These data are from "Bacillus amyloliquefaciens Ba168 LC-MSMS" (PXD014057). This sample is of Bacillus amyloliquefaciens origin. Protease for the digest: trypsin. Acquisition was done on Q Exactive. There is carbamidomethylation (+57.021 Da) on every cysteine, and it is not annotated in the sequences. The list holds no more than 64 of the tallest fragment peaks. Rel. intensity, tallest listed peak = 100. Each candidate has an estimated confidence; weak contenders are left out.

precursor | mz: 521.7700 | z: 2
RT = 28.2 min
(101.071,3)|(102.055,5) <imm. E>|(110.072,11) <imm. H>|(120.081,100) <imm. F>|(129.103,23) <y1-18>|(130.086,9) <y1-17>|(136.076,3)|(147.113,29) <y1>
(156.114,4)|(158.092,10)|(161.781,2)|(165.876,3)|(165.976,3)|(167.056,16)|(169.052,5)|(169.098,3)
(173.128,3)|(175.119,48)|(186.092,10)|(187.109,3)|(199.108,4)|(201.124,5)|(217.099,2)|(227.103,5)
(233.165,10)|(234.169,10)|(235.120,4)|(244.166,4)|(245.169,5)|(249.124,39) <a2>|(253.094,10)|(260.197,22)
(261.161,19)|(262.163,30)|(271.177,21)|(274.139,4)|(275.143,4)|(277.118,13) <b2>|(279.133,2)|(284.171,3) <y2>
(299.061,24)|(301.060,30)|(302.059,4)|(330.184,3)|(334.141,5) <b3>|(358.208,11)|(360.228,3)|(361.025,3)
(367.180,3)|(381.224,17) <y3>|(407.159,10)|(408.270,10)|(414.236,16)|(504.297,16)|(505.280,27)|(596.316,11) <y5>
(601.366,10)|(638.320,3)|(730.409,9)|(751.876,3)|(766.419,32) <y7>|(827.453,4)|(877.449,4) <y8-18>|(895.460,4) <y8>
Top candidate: FEGLNTPHK
Assignment confidence: firm
Other contenders: n/a
Formula: C47H71N13O14; Monoisotopic mass: 1041.5243 Da; Explained intensity: 39%; Measured neutral mass: 1041.525 Da